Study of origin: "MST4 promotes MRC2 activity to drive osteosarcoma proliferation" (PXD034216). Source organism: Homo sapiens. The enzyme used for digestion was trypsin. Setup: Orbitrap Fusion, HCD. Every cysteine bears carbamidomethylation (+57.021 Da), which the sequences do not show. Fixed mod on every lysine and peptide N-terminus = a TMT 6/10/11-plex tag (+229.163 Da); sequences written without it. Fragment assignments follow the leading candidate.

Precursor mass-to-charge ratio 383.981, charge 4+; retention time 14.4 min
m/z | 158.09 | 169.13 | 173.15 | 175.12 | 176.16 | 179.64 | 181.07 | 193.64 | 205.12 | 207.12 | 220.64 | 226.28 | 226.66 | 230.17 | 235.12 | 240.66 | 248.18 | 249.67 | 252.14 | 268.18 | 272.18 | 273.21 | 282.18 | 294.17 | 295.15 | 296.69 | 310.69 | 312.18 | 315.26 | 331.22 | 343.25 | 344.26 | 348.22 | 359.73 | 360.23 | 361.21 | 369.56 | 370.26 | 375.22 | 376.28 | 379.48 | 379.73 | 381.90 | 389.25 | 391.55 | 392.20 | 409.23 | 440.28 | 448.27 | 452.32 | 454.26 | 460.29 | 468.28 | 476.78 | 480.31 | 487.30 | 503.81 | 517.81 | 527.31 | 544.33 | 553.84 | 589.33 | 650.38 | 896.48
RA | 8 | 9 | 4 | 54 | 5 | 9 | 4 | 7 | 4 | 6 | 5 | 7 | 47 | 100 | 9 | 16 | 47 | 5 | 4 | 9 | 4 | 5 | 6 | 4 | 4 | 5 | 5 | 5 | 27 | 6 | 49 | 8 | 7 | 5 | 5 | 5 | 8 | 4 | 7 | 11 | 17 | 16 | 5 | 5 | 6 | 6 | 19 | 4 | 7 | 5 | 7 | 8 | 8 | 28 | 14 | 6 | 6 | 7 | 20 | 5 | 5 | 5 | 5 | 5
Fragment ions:
- 158.09: y1-NH3
- 175.12: y1
- 205.12: y3²⁺
- 207.12: internal PH-CO
- 230.17: intact tag
- 235.12: internal PH
- 240.66: b2²⁺
- 282.18: b3-H2O²⁺
- 295.15: y2-NH3
- 310.69: b4-H2O²⁺
- 312.18: y2
- 315.26: a1
- 343.25: b1
- 375.22: b5-H2O²⁺
- 379.48: parent-H2O⁴⁺
- 379.73: parent-NH3⁴⁺
- 392.20: y3-NH3
- 409.23: y3
- 448.27: y5²⁺
- 452.32: a2
- 476.78: y6²⁺
- 480.31: b2
- 527.31: y7²⁺
- 544.33: internal GEK
- 553.84: b6-H2O²⁺
Top hit: IHTGEKPHR, probability 99%
Elemental formula: C62[13C]8H115N19[15N]2O17; Theoretical neutral mass: 1531.8989 Da; Explained intensity: 58%; Protein match: Zinc finger protein Pegasus (IKZF5, Q9H5V7); Taxon: Homo sapiens; Measured neutral mass: 1531.895 Da; Order taken from the database: E5-K6